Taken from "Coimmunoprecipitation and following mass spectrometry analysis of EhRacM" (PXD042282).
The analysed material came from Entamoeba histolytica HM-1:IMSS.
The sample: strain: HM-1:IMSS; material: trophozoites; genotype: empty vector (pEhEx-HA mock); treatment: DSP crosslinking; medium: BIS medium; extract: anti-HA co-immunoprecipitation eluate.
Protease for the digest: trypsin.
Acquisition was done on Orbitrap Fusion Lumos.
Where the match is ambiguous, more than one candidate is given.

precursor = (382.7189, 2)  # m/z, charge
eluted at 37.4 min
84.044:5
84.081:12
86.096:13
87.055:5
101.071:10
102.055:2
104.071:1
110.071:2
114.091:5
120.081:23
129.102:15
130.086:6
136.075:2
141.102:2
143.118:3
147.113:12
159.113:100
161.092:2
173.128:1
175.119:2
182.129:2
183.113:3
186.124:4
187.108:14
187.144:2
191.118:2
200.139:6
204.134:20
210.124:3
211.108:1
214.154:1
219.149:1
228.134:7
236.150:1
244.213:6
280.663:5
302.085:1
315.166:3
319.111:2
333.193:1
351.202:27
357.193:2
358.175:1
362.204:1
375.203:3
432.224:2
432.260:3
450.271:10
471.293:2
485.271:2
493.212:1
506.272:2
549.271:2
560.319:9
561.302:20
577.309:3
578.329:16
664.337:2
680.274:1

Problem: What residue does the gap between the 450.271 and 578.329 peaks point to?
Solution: The peaks are 128.058 apart, matching glutamine (Q) with residue mass 128.059.

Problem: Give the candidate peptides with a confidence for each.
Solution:
* SVQVFGK	99%

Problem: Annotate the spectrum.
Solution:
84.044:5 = imm(Q-NH3)
84.081:12 = imm(K-NH3)
86.096:13 = unassigned
87.055:5 = unassigned
101.071:10 = imm(Q)
102.055:2 = unassigned
104.071:1 = unassigned
110.071:2 = unassigned
114.091:5 = unassigned
120.081:23 = imm(F)
129.102:15 = y1-H2O
130.086:6 = y1-NH3
136.075:2 = unassigned
141.102:2 = unassigned
143.118:3 = unassigned
147.113:12 = y1
159.113:100 = a2
161.092:2 = unassigned
173.128:1 = unassigned
175.119:2 = unassigned
182.129:2 = unassigned
183.113:3 = unassigned
186.124:4 = y2-H2O
187.108:14 = b2
187.144:2 = unassigned
191.118:2 = unassigned
200.139:6 = internal VQ-CO
204.134:20 = y2
210.124:3 = unassigned
211.108:1 = unassigned
214.154:1 = unassigned
219.149:1 = unassigned
228.134:7 = internal VQ
236.150:1 = unassigned
244.213:6 = unassigned
280.663:5 = unassigned
302.085:1 = unassigned
315.166:3 = b3
319.111:2 = unassigned
333.193:1 = y3-H2O
351.202:27 = y3
357.193:2 = unassigned
358.175:1 = unassigned
362.204:1 = unassigned
375.203:3 = internal QVF
432.224:2 = internal QVFG
432.260:3 = y4-H2O
450.271:10 = y4
471.293:2 = unassigned
485.271:2 = unassigned
493.212:1 = unassigned
506.272:2 = unassigned
549.271:2 = unassigned
560.319:9 = unassigned
561.302:20 = b5
577.309:3 = unassigned
578.329:16 = y5
664.337:2 = unassigned
680.274:1 = unassigned

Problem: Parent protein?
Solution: 40S ribosomal protein S16, putative (EHI_160990, C4M2R7), residues 21 to 27 (shared; other genes: 2).

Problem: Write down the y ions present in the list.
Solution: y1, y2, y3, y4 and y5.